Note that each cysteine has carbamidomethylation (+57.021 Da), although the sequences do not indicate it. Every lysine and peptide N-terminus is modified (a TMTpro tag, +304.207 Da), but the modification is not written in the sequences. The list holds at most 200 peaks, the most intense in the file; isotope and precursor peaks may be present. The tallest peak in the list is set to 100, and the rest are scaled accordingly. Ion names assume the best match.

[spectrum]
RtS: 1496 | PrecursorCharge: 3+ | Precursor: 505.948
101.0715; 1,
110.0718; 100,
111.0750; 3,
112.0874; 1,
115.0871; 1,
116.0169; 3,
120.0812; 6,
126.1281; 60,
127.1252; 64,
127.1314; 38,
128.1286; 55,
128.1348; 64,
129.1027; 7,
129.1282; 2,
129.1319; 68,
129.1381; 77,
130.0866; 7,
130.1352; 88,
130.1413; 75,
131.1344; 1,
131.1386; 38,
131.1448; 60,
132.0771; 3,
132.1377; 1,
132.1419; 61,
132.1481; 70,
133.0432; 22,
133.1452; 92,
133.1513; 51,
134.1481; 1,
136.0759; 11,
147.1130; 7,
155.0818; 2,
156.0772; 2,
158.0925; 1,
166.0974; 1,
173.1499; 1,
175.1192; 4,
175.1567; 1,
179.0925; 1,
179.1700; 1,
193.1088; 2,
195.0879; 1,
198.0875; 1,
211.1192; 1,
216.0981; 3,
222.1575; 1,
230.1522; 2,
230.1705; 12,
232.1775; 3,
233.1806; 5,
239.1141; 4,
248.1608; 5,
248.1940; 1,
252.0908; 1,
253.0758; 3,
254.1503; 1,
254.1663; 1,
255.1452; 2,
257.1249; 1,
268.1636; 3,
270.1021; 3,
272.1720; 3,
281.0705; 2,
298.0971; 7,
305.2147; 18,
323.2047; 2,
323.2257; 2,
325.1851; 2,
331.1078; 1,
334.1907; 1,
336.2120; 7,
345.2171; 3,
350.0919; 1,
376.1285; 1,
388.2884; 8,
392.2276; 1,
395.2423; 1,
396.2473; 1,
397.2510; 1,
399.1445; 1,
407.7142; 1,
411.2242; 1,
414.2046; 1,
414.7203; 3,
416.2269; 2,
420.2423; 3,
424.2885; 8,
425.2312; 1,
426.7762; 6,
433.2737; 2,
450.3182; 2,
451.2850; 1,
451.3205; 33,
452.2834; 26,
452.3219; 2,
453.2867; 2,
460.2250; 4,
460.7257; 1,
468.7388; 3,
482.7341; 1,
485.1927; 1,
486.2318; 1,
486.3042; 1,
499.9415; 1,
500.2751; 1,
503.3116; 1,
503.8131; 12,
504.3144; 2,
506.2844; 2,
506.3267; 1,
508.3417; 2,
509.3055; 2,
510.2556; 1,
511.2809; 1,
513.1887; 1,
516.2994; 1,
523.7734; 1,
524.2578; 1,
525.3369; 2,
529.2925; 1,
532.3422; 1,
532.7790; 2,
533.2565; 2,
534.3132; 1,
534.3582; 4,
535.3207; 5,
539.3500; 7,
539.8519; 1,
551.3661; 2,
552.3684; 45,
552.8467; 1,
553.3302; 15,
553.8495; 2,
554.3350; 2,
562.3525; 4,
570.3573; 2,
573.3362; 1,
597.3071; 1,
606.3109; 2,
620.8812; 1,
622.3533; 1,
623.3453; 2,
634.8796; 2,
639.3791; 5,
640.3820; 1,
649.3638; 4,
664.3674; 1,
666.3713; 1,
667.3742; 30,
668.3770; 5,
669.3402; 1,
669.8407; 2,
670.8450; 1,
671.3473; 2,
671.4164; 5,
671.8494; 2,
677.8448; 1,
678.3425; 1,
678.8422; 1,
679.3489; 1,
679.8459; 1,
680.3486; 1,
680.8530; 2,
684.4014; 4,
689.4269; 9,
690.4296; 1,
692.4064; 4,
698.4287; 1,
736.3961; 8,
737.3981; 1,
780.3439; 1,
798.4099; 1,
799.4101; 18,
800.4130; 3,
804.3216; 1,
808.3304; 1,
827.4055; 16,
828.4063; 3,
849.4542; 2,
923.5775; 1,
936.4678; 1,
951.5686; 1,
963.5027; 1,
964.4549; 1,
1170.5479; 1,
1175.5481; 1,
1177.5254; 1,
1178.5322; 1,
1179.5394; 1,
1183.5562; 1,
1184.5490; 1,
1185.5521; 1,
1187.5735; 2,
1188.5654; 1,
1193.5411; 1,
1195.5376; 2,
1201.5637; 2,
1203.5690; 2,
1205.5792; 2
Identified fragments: immonium H (110.0718), reporter ion (133.1452), reporter ion (130.1352), reporter ion (129.1381), reporter ion (130.1413), reporter ion (132.1481), reporter ion (129.1319), reporter ion (128.1348), reporter ion (127.1252), reporter ion (132.1419), reporter ion (126.1281), reporter ion (131.1448), reporter ion (128.1286), reporter ion (133.1513), y2 (552.3684), reporter ion (131.1386), reporter ion (127.1314), y1 (451.3205), b3 (667.3742), b1 (452.2834), immonium C(cam) (133.0432), a4 (799.4101), cleaved tag (305.2147), b4 (827.4055), b2 (553.3302), y3 (689.4269), a1 (424.2885), y3-18^2+ (336.2120), int(CH) (298.0971), immonium F (120.0812), a3 (639.3791), b2-18 (535.3207), b3 iso1 (668.3770), y3-18 (671.4164), int(HT) (239.1141), y2-18 (534.3582), b3-18 (649.3638), a4 iso1 (800.4130), b4 iso1 (828.4063), int(TN) (216.0981), y3^2+ (345.2171), int(CH-28) (270.1021), immonium H iso1 (111.0750), a2 (525.3369), b1 iso1 (453.2867), b6^2+ (533.2565), y1 iso1 (452.3219), y4 (849.4542), y6^2+ (532.7790), b2 iso1 (554.3350), reporter ion (129.1282), y4-18^2+ (416.2269), a5 (936.4678), int(TNCH) (513.1887), precursor-18^3+ (499.9415), int(CHT) (399.1445), reporter ion (132.1377), int(TN-18) (198.0875), y5 (963.5027), int(TNC) (376.1285), b6-18^2+ (524.2578), y6-18^2+ (523.7734), b5^2+ (482.7341), y3 iso1 (690.4296), y4^2+ (425.2312), reporter ion (131.1344), a3 iso1 (640.3820), reporter ion (134.1481), precursor-18^3+ iso1 (500.2751), int(HT-28) (211.1192), b5 (964.4549)
Interpretation: FTNCHTK
Estimated probability: 0.99
Formula: C54[13C]14H108N14[15N]4O18S | Calculated mass: 1514.8161 Da | Share of listed intensity explained: 83% | Bonds covered: 6 of 6 | Measured neutral mass: 1514.822 Da | Cleavage: one end was not made by the enzyme | Order not fixed by the main ion series: none

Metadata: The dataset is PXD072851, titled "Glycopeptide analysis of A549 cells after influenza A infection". Conditions of this sample: organism: Homo sapiens; influenza A virus; strain: A549; material: cells; fraction: F14. For digestion, trypsin was used. Fragmentation was carried out by HCD.